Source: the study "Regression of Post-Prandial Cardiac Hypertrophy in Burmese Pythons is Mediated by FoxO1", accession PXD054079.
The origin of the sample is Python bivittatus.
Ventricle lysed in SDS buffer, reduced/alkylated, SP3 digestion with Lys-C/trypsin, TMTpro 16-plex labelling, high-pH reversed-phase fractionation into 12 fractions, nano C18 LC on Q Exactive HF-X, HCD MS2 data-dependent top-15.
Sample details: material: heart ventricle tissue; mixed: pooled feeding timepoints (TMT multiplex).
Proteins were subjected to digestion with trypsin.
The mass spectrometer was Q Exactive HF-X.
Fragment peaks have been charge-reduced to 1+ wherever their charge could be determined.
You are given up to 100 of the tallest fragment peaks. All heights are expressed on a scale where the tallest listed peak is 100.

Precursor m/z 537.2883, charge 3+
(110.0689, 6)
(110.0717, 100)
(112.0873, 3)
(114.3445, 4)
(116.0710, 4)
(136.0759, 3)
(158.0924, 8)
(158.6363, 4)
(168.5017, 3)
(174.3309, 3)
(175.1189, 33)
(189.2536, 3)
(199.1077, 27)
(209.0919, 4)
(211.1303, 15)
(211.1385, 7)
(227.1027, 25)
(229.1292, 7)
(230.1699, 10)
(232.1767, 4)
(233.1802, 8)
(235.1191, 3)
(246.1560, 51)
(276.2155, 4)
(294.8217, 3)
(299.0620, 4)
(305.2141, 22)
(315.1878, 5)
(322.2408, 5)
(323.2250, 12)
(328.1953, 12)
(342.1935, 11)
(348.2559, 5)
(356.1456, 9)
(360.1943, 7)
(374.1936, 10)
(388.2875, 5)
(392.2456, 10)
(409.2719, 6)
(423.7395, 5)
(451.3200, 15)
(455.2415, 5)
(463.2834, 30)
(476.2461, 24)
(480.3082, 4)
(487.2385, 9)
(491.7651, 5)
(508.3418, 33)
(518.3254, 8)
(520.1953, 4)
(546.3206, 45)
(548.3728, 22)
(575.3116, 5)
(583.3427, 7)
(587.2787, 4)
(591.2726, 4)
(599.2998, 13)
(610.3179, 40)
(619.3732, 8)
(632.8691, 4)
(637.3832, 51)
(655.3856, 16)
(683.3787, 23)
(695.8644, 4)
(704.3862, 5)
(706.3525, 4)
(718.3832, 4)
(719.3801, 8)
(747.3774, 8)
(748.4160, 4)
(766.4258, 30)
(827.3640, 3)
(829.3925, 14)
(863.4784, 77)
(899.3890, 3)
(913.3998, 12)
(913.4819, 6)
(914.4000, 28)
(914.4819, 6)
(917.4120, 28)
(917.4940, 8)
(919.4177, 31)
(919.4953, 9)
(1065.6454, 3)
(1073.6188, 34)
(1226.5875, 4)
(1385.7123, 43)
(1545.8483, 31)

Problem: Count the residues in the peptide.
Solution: Residue count: 9.

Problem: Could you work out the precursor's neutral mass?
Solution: The expression (m/z − 1.00728) × 3 evaluates to 1608.843 Da.

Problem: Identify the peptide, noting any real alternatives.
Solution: {"(+304.21)-SAM(+15.99)HPEEGK(+304.21)": "confident"}

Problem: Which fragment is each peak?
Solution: 110.0717 -> imm. H, 305.2141 -> cleaved tag, 356.1456 -> int PEE, 374.1936 -> b4^2, 392.2456 -> b1, 451.3200 -> y1, 463.2834 -> b2, 487.2385 -> b6^2, 491.7651 -> y6-18^2, 508.3418 -> y2, 546.3206 -> b3-64, 610.3179 -> b3, 619.3732 -> y3-18, 637.3832 -> y3, 683.3787 -> b4-64, 719.3801 -> a4, 747.3774 -> b4, 748.4160 -> y4-18, 766.4258 -> y4, 863.4784 -> y5